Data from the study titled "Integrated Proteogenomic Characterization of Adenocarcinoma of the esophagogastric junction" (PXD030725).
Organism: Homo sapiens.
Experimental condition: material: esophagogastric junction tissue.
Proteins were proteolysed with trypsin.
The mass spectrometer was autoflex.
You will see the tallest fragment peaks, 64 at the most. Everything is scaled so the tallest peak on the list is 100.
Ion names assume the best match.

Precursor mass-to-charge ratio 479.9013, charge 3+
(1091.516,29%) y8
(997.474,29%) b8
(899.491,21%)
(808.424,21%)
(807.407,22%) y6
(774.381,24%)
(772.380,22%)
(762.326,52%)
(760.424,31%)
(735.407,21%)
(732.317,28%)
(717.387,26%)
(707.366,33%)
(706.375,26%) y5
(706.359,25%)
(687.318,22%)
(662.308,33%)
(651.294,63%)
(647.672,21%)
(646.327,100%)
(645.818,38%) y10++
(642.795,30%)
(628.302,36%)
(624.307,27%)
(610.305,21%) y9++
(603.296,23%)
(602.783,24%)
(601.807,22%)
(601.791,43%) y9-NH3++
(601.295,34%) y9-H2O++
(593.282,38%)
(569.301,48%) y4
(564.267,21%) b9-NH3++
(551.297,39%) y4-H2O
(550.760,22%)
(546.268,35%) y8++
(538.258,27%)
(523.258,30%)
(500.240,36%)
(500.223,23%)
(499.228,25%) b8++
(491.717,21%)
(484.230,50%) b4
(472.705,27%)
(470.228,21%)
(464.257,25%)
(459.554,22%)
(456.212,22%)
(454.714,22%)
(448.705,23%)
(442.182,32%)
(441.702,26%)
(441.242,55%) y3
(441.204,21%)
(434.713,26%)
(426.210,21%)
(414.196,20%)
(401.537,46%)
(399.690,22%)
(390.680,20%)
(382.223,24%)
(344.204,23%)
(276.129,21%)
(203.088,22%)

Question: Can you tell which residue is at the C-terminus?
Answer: K (lysine).

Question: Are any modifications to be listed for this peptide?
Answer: Negative.

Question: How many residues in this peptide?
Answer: Number of residues: 11.

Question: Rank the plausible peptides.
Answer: FAQHFTHQFFK [99%]

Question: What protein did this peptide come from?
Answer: Prostaglandin G/H synthase 1 (PTGS1, P23219), residues 200 to 210; number of other genes with the same peptide: 1.

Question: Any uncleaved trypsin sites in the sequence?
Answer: No, none.